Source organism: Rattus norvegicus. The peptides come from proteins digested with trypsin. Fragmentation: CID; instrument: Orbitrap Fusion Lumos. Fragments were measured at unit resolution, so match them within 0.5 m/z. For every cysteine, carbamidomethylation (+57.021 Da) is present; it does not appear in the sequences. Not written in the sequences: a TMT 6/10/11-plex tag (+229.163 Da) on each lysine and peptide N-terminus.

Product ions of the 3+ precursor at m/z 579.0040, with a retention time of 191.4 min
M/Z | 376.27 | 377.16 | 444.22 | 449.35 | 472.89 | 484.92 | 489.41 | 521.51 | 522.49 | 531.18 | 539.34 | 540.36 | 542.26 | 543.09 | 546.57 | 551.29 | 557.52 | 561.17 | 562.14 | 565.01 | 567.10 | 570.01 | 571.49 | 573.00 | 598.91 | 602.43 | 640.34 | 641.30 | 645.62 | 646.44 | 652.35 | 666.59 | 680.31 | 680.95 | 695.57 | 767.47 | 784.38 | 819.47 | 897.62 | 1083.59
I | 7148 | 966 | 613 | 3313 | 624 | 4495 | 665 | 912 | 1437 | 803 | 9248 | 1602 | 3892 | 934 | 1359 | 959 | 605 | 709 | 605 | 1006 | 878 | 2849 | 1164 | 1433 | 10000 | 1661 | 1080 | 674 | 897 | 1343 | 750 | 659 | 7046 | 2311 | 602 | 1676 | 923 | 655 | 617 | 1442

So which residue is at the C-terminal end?
Lysine [K].

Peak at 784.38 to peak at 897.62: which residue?
The gap equals 113.24 and corresponds to leucine or isoleucine (L/I), which has a residue mass of 113.08.

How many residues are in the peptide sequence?
It has 11 residues.

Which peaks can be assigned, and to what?
  376.27 y1+ +K
  539.34 y2+ +Y
  652.35 y3+ +L
  767.47 y4+ +D
  646.44 y9++
  444.22 b2+ +IT
  784.38 b5+ +PDQ
  897.62 b6+ +L
  449.35 b6++
  484.92 b7++ +A
  1083.59 b8+ +D
  542.26 b8++
  598.91 b9++ +L
  680.31 b10++ +Y
  573.00 precursor-H2O+++
  377.16 y1+ 13C

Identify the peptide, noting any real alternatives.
{"ITPDQLADLYK": "99%"}

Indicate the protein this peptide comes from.
Alpha-enolase (Eno1, P04764), residues 271 to 281 (not unique: other genes encoding it, 3).

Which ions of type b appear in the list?
b2, b5, b6, b7, b8, b9 and b10.

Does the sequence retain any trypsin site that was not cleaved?
No missed cleavages.